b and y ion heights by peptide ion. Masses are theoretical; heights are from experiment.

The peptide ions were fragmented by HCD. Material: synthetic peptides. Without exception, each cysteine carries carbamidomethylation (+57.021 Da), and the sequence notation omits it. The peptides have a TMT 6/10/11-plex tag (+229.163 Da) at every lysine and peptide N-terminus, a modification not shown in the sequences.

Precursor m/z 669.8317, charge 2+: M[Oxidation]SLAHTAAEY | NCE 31
182.081 5 y1
311.124 5 y2
377.206 3 b1
382.161 4 y3
393.212 59 b5^2+
443.736 100 b6^2+
453.198 1 y4
464.238 3 b2
479.255 79 b7^2+
514.773 98 b8^2+
554.246 4 y5
577.322 16 b3
579.295 81 b9^2+
648.359 69 b4
691.305 8 y6
762.342 2 y7
785.418 26 b5
886.465 6 b6
957.503 4 b7
962.458 2 y9
1028.540 3 b8

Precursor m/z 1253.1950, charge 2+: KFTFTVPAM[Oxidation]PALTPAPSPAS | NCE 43
177.087 5 y2
274.140 100 y3
361.172 16 y4
458.225 23 y5
529.262 6 y6
587.428 46 b1
626.314 7 y7
734.497 18 b2
835.544 21 b3
982.613 37 b4
1083.660 58 b5
1182.729 32 b6
1279.781 2 b7
1350.819 9 b8

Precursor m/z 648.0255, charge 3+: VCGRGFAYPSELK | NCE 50
329.239 64 b1
351.700 16 b4^2+
376.276 100 y1
380.210 8 b5^2+
453.745 12 b6^2+
489.269 45 b2
489.360 40 y2
546.291 21 b3
570.795 5 b8^2+
618.402 13 y3
702.392 8 b4
705.434 31 y4
759.413 6 b5
802.487 24 y5
906.482 9 b6
965.551 3 y6
977.519 9 b7
1140.582 4 b8

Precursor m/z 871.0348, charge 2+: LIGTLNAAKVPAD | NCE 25
302.135 6 y3
343.254 7 b1
401.203 2 y4
456.338 8 b2
513.360 1 b3
614.407 2 b4
670.937 17 b9^2+
699.911 1 y12^2+
720.471 100 b10^2+
727.492 3 b5
758.461 2 y5
804.516 13 b12^2+
829.498 3 y6
841.534 2 b6
900.535 2 y7
912.572 3 b7
983.609 2 b8
1014.578 3 y8
1127.662 1 y9
1228.710 1 y10
1285.731 3 y11
1340.867 1 b9
1398.815 2 y12
1439.935 3 b10

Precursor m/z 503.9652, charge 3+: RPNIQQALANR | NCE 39
175.119 73 y1
193.639 8 b1^2+
289.162 11 y2
299.187 15 b3^2+
355.729 6 b4^2+
360.199 35 y3
386.271 10 b1
419.758 39 b5^2+
473.283 37 y4
483.788 83 b6^2+
519.306 100 b7^2+
544.320 56 y5
562.812 5 y10^2+
575.848 45 b8^2+
597.367 8 b3
611.367 21 b9^2+
668.388 17 b10^2+
672.379 47 y6
710.451 5 b4
800.437 22 y7
838.510 6 b5
913.521 4 y8
966.568 4 b6
1037.605 6 b7
1124.617 11 y10

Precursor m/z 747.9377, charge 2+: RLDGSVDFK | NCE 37
376.276 30 y1
386.271 26 b1
486.769 8 b7^2+
499.355 7 b2
523.344 100 y2
614.382 90 b3
638.371 10 y3
671.404 3 b4
737.440 3 y4
758.436 2 b5
824.472 4 y5
857.504 4 b6
881.493 44 y6
972.531 76 b7
996.520 5 y7
1109.604 11 y8
1119.600 6 b8

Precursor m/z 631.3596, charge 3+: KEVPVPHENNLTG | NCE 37
177.087 2 y2
294.218 2 b1^2+
358.739 20 b2^2+
408.273 35 b3^2+
456.800 15 b4^2+
506.334 100 b5^2+
554.860 4 b6^2+
623.390 6 b7^2+
687.911 2 b8^2+
716.471 3 b2
815.539 4 b3
912.592 1 b4
1011.660 6 b5

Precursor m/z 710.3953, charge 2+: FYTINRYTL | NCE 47
132.102 11 y1
233.150 19 y2
377.239 100 b1
396.213 1 y3
512.792 6 b6^2+
540.302 79 b2
552.314 8 y4
641.350 94 b3
666.357 11 y5
754.434 18 b4
779.441 4 y6
868.477 18 b5
880.489 4 y7
1043.552 5 y8

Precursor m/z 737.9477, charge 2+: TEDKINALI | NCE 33
245.186 2 y2
331.218 5 b1
460.260 6 b2
466.776 7 b4^2+
523.318 15 b5^2+
575.287 27 b3
580.340 40 b6^2+
615.858 86 b7^2+
672.400 100 b8^2+
900.608 12 y6
1015.635 3 y7
1045.629 2 b5
1144.677 2 y8

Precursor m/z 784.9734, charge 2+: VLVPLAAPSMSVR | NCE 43
175.119 25 y1
274.187 5 y2
329.239 100 b1
361.219 4 y3
442.323 89 b2
492.260 3 y4
541.391 33 b3
579.292 1 y5
676.345 7 y6
747.382 3 y7
751.528 4 b5
818.419 4 y8
822.565 4 b6
893.602 3 b7
931.503 2 y9
1028.556 31 y10
1127.624 5 y11
1240.708 8 y12

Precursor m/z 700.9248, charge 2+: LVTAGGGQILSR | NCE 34
175.119 37 y1
262.151 7 y2
343.254 100 b1
375.235 5 y3
442.323 57 b2
543.370 30 b3
614.407 24 b4
671.429 11 b5
673.399 5 y6
728.450 11 b6
730.421 8 y7
785.472 5 b7
787.442 31 y8
858.479 30 y9
913.530 44 b8
959.527 80 y10
1026.615 24 b9
1058.595 79 y11
1139.699 9 b10
1226.731 12 b11

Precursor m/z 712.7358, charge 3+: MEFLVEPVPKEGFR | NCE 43
175.119 33 y1
322.187 3 y2
361.211 28 b1
379.209 38 y3
481.785 29 y6^2+
490.253 80 b2
508.251 6 y4
531.319 3 y7^2+
579.845 28 y8^2+
637.322 100 b3
644.367 4 y9^2+
693.901 2 y10^2+
750.406 91 b4
849.474 35 b5
865.509 3 y5
888.498 1 y13^2+
962.562 36 y6
978.517 24 b6
981.544 1 b13^2+
1061.630 3 y7
1075.570 2 b7
1158.683 29 y8
1174.638 2 b8
1287.726 7 y9
1386.794 5 y10
1499.878 2 y11

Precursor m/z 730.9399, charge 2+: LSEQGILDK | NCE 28
343.254 34 b1
376.276 100 y1
430.286 11 b2
491.303 14 y2
559.329 18 b3
604.387 16 y3
687.387 10 b4
717.471 2 y4
744.409 5 b5
774.492 8 y5
857.493 6 b6
902.551 4 y6
970.577 3 b7
1031.593 2 y7
1085.604 16 b8
1118.625 6 y8